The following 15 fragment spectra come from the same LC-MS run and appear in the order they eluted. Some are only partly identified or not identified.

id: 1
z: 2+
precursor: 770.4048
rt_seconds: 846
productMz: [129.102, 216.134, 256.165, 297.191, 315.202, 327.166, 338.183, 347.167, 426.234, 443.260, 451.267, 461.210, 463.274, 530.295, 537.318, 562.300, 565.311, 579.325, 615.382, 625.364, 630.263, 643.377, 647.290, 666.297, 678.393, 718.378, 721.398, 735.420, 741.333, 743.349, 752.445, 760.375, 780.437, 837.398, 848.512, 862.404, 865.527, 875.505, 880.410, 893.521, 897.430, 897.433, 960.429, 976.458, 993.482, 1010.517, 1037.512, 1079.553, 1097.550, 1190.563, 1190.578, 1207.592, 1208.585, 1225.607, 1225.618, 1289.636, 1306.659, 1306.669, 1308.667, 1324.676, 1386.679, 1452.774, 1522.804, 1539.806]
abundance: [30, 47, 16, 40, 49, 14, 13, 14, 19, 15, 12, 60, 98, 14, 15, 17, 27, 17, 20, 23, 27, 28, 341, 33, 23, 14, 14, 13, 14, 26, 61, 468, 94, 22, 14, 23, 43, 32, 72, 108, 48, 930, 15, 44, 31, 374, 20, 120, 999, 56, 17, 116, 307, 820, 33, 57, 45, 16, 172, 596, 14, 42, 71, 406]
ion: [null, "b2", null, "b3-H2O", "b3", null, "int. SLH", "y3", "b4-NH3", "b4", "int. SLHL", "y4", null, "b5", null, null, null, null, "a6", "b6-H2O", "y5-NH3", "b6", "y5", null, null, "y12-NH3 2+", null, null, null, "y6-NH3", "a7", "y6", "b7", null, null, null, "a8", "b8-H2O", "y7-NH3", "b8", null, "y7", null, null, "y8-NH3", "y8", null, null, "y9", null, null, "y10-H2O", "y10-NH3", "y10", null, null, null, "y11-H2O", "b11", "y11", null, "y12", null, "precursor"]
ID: SKVQSLHLWNN[Deamidated]GR, probability 0.98
Error: -0.2 ppm
Share of listed intensity explained: 87%
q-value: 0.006
Organism: Homo sapiens

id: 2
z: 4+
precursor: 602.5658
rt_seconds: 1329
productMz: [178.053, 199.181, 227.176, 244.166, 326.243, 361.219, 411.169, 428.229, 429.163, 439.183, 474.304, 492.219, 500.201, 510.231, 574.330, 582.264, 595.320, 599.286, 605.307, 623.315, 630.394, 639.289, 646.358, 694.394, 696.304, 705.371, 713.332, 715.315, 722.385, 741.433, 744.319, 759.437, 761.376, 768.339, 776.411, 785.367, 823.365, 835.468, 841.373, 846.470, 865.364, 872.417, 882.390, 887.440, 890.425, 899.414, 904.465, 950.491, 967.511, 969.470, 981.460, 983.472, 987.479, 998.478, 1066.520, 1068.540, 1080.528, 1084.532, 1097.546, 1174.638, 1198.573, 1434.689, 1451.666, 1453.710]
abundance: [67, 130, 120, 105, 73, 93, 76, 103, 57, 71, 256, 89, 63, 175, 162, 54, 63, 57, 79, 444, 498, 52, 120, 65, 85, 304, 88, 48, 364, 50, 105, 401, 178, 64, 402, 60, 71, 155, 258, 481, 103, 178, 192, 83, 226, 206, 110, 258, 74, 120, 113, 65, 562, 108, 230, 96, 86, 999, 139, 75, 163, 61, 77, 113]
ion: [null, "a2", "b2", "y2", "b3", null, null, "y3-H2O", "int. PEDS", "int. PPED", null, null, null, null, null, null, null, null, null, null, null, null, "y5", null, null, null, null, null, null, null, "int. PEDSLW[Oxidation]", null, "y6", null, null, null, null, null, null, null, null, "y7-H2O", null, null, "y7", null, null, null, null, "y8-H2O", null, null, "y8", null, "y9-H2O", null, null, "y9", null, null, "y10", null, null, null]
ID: LLVVWNNQNKNPPEDSLW[Oxidation]PK, probability 0.40; something unlisted, probability 0.60

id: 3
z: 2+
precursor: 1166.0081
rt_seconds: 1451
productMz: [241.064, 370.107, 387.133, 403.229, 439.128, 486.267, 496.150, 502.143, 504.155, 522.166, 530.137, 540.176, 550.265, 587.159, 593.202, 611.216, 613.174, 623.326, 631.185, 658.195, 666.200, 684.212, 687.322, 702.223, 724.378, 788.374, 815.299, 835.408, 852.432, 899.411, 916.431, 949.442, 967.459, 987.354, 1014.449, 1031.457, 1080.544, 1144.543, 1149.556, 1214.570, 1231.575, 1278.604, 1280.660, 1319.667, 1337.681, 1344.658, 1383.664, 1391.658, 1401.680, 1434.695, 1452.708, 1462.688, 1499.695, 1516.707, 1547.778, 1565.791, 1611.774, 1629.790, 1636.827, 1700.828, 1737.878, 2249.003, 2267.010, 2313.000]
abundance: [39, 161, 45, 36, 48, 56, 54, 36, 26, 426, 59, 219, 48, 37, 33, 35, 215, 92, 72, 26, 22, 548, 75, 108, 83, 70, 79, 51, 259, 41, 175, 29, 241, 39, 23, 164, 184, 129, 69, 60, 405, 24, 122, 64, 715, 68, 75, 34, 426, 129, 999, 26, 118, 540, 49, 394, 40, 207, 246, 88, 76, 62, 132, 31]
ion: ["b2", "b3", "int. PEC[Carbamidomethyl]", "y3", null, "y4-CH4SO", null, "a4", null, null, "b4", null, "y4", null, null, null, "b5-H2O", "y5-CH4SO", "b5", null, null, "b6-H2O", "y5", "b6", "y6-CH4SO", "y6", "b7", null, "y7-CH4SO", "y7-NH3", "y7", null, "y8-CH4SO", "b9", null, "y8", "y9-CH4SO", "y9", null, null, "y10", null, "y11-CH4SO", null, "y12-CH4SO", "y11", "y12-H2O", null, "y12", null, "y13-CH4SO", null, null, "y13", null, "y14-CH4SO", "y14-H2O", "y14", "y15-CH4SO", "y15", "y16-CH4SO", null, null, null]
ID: C[Pyro-carbamidomethyl]PEC[Carbamidomethyl]TAIDGLSLDQTHM[Oxidation]VER, probability 0.75; something unlisted, probability 0.25

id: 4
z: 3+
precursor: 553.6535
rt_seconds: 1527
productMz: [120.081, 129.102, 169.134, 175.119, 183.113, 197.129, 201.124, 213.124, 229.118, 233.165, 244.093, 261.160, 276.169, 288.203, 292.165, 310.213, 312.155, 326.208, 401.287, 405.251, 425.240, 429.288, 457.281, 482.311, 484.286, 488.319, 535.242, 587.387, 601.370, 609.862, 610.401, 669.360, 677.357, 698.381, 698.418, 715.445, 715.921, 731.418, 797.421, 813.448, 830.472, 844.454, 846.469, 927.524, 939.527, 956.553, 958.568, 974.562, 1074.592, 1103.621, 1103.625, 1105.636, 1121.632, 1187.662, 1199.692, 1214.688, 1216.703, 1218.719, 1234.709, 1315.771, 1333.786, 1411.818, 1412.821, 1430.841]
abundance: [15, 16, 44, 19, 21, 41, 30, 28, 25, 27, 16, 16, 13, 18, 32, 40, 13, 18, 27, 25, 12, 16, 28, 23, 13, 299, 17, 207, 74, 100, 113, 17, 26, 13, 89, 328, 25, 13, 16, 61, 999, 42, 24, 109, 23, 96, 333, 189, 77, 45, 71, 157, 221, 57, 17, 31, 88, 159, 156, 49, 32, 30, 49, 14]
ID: no reliable match

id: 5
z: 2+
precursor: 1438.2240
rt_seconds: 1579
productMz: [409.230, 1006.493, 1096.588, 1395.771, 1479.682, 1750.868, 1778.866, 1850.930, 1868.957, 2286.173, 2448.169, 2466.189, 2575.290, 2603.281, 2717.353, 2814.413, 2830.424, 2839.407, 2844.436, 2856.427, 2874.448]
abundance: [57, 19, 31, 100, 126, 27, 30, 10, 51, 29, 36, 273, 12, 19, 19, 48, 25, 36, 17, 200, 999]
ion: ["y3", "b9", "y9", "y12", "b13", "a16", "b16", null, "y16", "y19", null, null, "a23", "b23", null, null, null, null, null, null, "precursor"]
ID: ASISTENFRPNFDVSIPLFSKDHPR isolated at M+1, probability 0.90
Share of listed intensity explained: 69%
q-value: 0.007
Organism: Homo sapiens

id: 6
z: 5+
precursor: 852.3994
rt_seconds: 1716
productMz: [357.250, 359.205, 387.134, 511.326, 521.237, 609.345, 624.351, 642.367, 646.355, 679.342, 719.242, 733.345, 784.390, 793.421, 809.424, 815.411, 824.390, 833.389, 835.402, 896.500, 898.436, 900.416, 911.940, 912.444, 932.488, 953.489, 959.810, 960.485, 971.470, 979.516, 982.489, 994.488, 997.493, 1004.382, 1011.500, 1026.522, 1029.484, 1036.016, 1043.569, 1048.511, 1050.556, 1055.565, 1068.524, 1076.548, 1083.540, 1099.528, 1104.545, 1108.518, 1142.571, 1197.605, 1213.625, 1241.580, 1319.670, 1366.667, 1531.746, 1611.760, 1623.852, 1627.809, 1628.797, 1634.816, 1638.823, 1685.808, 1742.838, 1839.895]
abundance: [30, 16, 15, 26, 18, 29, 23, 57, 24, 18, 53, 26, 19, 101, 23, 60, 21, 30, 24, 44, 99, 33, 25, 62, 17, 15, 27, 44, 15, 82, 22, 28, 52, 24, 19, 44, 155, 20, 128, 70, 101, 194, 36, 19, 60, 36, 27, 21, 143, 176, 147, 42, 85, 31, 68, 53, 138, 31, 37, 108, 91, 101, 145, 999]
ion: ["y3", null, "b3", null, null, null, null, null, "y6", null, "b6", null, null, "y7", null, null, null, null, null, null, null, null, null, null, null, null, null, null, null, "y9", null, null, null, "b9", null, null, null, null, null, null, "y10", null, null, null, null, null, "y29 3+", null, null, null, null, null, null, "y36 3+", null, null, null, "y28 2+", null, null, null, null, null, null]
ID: C[Carbamidomethyl]PEC[Carbamidomethyl]TAIDGLSLDQTHM[Oxidation]VERSEC[Carbamidomethyl]INKFASVFGTMPLK, probability 0.30; C[Carbamidomethyl]PEC[Carbamidomethyl]TAIDGLSLDQTH[Oxidation]MVERSEC[Carbamidomethyl]INKFASVFGTMPLK, probability 0.05; something unlisted, probability 0.65
The doubt is over which residue is modified.

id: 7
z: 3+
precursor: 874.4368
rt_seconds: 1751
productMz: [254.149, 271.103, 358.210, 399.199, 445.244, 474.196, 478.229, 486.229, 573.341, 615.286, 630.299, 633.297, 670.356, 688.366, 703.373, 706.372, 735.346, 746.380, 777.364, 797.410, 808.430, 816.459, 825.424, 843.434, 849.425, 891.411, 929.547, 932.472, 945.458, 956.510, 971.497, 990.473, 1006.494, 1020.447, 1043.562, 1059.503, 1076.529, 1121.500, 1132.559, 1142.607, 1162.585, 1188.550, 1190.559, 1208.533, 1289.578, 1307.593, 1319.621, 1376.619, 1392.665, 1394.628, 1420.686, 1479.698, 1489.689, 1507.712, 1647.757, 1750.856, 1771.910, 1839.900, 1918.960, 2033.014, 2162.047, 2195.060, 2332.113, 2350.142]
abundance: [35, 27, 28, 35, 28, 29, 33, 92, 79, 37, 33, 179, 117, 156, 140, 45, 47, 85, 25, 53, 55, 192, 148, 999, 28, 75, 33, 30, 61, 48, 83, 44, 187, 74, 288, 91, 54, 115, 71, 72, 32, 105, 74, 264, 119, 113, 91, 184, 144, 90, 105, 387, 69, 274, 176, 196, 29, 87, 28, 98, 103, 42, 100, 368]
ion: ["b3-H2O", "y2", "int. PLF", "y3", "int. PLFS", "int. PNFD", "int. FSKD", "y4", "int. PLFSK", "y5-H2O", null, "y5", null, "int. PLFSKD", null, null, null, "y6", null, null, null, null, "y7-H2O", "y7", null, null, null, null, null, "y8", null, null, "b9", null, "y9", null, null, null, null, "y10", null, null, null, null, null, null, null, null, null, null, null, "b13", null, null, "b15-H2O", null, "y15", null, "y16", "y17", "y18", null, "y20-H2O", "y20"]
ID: ASISTENFRPNFDVSIPLFSKDH, probability 0.99
Error: -1.4 ppm
Share of listed intensity explained: 53%
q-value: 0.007
Organism: Homo sapiens

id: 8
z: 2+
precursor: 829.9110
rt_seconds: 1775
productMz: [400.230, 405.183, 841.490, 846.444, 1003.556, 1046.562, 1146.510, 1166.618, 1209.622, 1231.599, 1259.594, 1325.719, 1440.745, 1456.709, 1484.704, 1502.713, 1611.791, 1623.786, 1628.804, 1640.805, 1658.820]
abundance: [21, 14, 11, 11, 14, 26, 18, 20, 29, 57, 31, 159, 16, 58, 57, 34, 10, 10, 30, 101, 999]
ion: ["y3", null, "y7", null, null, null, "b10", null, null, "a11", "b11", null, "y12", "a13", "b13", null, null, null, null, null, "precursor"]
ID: MSDVYSILQSIPQR + a sodium ion in place of a proton (+21.982 Da) (site open), probability 0.40; something unlisted, probability 0.60

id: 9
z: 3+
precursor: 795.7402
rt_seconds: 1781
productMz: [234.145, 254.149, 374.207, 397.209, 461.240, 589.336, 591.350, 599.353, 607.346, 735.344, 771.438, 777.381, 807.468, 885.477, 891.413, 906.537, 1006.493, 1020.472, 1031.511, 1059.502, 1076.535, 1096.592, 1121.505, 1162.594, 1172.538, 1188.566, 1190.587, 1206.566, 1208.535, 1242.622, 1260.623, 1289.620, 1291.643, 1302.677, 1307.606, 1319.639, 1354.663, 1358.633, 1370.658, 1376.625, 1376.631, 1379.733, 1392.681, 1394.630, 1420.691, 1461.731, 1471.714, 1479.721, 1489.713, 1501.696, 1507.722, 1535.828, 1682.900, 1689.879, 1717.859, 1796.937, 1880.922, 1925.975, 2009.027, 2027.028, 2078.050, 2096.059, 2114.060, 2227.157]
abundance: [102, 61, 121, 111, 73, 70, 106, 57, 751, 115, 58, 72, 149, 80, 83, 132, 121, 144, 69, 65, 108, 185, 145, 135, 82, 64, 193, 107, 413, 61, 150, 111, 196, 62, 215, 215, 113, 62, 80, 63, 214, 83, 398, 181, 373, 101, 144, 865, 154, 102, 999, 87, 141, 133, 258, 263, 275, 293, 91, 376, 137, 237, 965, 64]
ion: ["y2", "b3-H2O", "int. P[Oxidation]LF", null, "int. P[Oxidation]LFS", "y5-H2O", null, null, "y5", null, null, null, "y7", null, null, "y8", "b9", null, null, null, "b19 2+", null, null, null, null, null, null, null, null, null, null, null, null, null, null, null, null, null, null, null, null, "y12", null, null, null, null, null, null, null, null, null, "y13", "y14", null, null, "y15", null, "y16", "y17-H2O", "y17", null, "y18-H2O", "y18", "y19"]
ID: ASISTENFRPNFDVSIP[Oxidation]LFSK, probability 0.55; something unlisted, probability 0.45

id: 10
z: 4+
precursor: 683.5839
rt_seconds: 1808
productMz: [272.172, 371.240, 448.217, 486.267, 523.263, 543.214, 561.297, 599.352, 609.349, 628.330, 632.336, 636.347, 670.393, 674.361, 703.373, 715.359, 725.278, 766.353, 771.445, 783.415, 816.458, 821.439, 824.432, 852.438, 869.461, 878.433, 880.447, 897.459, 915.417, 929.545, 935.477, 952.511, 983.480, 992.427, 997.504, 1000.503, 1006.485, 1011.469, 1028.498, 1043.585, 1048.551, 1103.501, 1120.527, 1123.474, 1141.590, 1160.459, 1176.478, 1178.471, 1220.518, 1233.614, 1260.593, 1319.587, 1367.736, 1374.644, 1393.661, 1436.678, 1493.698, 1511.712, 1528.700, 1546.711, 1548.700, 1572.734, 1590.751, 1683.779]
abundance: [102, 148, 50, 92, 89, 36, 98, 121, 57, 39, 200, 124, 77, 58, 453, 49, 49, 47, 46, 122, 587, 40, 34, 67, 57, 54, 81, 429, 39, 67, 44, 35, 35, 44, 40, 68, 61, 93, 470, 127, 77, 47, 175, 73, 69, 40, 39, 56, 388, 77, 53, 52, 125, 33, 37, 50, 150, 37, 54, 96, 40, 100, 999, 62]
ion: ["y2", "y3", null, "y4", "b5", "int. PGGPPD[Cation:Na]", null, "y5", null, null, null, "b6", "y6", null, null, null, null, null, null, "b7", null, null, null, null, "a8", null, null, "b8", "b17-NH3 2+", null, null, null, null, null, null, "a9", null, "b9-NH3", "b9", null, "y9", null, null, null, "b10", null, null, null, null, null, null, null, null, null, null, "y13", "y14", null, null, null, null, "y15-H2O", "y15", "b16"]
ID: GTNHLLFNMLPGGPPDYNTALDVPR plus a sodium ion in place of a proton (+21.982 Da), site not determined, probability 0.90
Organism: Homo sapiens

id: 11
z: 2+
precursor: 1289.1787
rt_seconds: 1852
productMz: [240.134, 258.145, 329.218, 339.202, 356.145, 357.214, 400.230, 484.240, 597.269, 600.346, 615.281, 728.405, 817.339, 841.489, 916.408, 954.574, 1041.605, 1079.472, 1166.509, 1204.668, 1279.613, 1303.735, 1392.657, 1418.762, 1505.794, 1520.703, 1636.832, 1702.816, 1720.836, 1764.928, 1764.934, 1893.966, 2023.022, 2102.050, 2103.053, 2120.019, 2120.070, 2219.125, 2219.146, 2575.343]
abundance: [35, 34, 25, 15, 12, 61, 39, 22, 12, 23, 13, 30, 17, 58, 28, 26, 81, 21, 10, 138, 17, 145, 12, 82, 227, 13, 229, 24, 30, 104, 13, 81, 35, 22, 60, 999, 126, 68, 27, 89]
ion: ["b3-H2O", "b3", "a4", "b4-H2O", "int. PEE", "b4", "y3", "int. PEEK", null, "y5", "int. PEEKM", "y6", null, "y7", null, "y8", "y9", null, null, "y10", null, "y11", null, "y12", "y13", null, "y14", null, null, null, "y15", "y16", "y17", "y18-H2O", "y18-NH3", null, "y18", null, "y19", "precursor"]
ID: ASVVVPEEKMSDVYSILQSIPQR isolated at M+2, probability 0.99
Share of listed intensity explained: 56%
Organism: Homo sapiens

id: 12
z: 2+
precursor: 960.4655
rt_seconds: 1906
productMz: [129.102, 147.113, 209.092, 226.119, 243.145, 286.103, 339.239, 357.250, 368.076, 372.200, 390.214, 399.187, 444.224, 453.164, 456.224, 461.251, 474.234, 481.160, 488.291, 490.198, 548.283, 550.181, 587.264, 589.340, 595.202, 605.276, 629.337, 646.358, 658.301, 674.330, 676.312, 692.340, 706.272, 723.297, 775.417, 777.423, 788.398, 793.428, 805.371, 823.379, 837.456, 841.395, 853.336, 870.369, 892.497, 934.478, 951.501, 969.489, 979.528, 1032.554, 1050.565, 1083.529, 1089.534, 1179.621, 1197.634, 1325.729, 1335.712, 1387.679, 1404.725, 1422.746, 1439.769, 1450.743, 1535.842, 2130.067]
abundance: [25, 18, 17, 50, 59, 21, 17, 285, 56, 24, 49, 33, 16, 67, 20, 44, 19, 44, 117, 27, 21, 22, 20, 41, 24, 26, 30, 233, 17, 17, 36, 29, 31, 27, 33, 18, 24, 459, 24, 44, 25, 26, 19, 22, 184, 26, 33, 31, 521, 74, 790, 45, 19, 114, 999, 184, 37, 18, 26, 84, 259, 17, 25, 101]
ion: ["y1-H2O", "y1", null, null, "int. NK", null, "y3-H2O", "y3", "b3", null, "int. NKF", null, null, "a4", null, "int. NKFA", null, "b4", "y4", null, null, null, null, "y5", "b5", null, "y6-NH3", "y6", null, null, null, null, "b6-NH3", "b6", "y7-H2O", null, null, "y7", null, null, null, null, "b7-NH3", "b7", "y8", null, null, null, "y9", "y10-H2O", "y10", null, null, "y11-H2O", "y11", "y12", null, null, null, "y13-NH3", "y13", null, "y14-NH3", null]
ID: SEC[Trioxidation]INKFASVFGTMPLK, probability 0.85; something unlisted, probability 0.15
Error: -0.2 ppm
Share of listed intensity explained: 84%
Organism: Homo sapiens

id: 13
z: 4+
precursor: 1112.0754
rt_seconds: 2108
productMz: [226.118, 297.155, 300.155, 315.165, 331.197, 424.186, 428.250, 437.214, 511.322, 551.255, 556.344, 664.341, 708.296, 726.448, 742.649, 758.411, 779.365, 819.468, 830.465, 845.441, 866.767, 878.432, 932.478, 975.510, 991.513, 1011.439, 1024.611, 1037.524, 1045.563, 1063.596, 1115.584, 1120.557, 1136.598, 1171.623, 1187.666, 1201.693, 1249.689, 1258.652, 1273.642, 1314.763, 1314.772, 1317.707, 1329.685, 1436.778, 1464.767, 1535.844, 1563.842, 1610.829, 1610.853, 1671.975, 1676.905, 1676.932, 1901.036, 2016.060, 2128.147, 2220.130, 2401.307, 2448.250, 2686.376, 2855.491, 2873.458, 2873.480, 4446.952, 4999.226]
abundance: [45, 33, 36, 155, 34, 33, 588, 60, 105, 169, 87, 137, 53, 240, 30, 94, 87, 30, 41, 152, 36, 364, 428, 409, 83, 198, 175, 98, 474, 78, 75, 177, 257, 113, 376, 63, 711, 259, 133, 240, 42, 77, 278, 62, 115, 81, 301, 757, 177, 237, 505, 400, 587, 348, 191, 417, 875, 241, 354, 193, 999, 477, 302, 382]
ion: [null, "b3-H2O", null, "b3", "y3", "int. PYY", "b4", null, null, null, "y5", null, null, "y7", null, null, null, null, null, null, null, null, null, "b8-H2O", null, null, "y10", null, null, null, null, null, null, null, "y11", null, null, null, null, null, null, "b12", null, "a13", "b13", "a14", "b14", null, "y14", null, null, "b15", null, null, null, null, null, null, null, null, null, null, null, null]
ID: NSLIWNKHPGGLFVLPQYSSYLGDFPYYYANLGLKPPSK isolated at M+1, probability 0.65; NSLIWNKHPGGLFVLPQ[Deamidated]YSSYLGDFPYYYANLGLKPPSK, probability 0.20
A deamidated peptide is hard to tell from a heavier isotope of the unmodified one.
Organism: Homo sapiens

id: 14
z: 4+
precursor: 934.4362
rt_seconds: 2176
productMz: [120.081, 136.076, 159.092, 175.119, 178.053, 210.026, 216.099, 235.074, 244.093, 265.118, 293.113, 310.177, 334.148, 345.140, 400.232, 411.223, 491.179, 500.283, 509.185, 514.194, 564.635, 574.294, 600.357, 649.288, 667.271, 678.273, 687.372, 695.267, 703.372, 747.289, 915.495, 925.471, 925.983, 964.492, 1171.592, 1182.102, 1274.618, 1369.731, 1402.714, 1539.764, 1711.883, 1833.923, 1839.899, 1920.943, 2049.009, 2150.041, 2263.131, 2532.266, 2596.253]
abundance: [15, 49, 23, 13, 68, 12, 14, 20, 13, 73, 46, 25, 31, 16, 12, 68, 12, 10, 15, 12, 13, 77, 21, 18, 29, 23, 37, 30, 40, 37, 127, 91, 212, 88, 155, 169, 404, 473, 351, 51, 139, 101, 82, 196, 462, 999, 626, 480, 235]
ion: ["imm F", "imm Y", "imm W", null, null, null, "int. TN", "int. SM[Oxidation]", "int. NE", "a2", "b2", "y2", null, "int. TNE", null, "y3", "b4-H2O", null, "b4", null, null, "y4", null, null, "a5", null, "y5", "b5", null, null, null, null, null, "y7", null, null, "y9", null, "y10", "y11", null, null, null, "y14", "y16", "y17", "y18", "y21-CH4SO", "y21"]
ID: YESEWTNEVSM[Oxidation]VLTGAAFYHKYFNYLYTYK isolated at M+1, probability 0.90; YESEW[Oxidation]TNEVSMVLTGAAFYHKYFNYLYTYK isolated at M+1, probability 0.05
The doubt is over which residue is modified.
Share of listed intensity explained: 71%
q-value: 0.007
Organism: Homo sapiens

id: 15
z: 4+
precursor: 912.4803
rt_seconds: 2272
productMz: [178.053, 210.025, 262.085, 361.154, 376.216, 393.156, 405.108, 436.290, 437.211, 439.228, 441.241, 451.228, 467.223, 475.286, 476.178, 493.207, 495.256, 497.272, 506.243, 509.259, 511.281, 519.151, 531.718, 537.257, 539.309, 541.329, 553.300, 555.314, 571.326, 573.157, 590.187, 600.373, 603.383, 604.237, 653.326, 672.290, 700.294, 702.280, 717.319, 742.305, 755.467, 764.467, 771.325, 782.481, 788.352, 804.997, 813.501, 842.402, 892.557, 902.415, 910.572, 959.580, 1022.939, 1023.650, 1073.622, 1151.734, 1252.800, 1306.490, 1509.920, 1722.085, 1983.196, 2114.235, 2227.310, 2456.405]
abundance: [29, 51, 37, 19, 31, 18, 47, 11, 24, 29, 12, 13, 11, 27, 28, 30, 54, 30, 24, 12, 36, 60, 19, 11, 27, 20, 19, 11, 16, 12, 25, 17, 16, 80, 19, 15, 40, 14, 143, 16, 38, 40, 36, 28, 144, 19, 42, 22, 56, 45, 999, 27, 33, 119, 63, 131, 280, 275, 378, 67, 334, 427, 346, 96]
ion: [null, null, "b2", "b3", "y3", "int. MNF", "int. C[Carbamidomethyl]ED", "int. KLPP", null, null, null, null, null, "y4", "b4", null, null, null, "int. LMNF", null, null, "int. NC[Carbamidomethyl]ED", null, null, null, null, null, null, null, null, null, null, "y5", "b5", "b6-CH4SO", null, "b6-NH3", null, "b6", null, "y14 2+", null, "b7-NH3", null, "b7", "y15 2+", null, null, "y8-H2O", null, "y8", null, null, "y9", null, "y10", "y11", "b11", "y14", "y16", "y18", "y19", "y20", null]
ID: NM[Oxidation]VDQLANC[Carbamidomethyl]EDILMNFLVSAVTKLPPIKVTQK isolated at M+1, probability 0.95
Share of listed intensity explained: 82%
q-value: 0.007
Organism: Homo sapiens

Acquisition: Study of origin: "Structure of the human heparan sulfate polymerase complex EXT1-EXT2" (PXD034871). Derived from Homo sapiens. Quality control of a purified recombinant human EXT1-EXT2 heparan sulfate polymerase complex, secreted from FreeStyle 293-F cells, before cryo-EM structure determination. A single proteomic run of the purified protein was made to confirm its composition. Purified EXT1-EXT2 complex separated by SDS-PAGE, in-gel trypsin digestion; nanoLC (Reprosil C18, 50 min gradient) coupled to Q Exactive Plus, data-dependent top-10 HCD, positive mode. Conditions of this sample: strain: FreeStyle 293-F; material: purified recombinant protein complex (EXT1-EXT2); genotype: co-expression of N-terminally truncated EXT1 and EXT2 (His-tagged, secreted); extract: in-gel trypsin digest. The digest was prepared with trypsin.